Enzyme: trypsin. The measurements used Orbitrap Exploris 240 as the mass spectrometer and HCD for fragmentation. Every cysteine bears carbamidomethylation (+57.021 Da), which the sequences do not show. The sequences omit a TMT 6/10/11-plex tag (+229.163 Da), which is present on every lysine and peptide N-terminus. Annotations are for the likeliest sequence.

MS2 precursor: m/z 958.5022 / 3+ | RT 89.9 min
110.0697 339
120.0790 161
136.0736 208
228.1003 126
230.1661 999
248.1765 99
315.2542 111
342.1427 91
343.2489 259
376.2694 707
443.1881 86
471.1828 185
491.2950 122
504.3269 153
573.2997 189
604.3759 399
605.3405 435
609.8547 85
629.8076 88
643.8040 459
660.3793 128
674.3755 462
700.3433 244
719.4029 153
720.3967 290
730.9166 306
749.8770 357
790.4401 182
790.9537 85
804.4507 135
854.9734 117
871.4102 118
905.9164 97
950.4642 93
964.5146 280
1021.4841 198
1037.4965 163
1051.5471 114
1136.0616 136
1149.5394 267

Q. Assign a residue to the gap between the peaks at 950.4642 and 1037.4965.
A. The gap equals 87.0323 and corresponds to serine (S), which has a residue mass of 87.0320.

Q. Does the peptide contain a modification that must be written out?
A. No modification to report.

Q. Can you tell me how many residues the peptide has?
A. Length: 19 residues.

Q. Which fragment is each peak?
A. 120.0790 (imm. F) | 230.1661 (cleaved tag) | 315.2542 (a1+) | 343.2489 (b1+) | 376.2694 (y1+) | 491.2950 (y2+) | 604.3759 (y3+) | 605.3405 (b3+) | 609.8547 (b7++) | 674.3755 (b8++) | 719.4029 (y4+) | 730.9166 (b9++) | 790.4401 (y5+) | 804.4507 (b10++) | 854.9734 (b11++) | 950.4642 (y6+) | 1037.4965 (y7+)

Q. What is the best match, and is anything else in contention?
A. LFDANKAELFTQSCADLDK
Reliability: almost certain

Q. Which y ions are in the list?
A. y1, y2, y3, y4, y5, y6 and y7.

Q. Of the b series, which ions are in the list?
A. b1, b3, b7, b8, b9, b10 and b11.

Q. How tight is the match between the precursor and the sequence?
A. The error is -14.0 ppm relative to the theoretical m/z of 958.5156.